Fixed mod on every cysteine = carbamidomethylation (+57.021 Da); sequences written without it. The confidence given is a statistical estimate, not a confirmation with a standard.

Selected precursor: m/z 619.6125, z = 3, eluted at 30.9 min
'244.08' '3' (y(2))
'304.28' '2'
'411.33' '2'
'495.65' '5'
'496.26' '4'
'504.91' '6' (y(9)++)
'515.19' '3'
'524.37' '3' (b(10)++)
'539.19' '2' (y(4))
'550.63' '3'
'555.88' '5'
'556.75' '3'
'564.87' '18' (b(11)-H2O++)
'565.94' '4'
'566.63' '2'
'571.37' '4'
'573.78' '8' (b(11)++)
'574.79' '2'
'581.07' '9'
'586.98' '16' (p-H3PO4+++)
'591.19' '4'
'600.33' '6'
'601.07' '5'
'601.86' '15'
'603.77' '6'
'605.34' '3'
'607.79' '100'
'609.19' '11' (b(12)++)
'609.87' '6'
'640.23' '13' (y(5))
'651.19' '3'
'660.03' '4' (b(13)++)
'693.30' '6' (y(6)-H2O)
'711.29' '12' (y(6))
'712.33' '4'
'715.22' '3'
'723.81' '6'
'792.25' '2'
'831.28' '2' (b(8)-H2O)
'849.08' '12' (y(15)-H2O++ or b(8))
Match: AAMHTYSSPTVATQS(+79.97)PK
Confidence: 98%
Modifications: phosphorylation on S15
Formula: C76H122N21O29PS
Calculated mass: 1855.8176 Da
Error: -1.0 ppm
Intensity explained: 36%
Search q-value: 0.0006
Protein: Probable ATP-dependent RNA helicase DDX20 (Ddx20, Q9JJY4)
Organism: Mus musculus

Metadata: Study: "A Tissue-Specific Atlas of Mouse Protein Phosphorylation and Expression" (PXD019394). This sample is of Mus musculus origin. Recorded for this sample: run type: fraction series; material: testis; extract: phosphopeptides, SCX-IMAC enrichment; fraction: 9. Digestion of the proteins employed trypsin. The measurements used LTQ Orbitrap as the mass spectrometer and CID for fragmentation. Fragment masses are of low resolution, good to about 0.5 m/z.